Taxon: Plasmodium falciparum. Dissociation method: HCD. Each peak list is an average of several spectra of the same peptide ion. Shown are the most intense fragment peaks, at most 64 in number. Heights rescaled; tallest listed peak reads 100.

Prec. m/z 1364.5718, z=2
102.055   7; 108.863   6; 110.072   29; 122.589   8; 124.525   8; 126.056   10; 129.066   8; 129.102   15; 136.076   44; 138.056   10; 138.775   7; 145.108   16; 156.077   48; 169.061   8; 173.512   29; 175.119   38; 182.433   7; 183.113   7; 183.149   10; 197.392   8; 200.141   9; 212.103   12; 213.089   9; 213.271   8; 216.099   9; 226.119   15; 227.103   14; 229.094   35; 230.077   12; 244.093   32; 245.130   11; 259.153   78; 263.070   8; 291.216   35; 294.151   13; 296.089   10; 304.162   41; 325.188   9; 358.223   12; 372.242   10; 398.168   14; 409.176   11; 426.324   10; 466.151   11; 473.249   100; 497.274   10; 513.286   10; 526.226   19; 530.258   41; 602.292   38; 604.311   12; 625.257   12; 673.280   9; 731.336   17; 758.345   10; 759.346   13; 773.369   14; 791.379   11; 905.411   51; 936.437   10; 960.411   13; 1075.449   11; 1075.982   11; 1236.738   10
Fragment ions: 175.119 = y1, 304.162 = y2, 530.258 = y4, 758.345 = y6, 905.411 = y7, 259.153 = b1, 358.223 = b2, 473.249 = b3, 602.292 = b4, 731.336 = b5, 960.411 = b7, 212.103 = internal-NP, 216.099 = internal-EN-CO, 227.103 = internal-PE, 229.094 = internal-NN, 230.077 = internal-ND, 244.093 = internal-EN, 102.055 = immonium E, 136.076 = immonium Y, 145.108 = tag ion
Best hit: (itraq4)-NVDEENDDNEYENVFNNPEER (confidence 0.99)
Elemental formula: C109[13C]3H162N31[15N]O48 | Monoisotopic mass: 2727.1290 Da | Bonds covered: 11 of 20 | Order taken from the database: N6-D7, D8-V14, P18-E19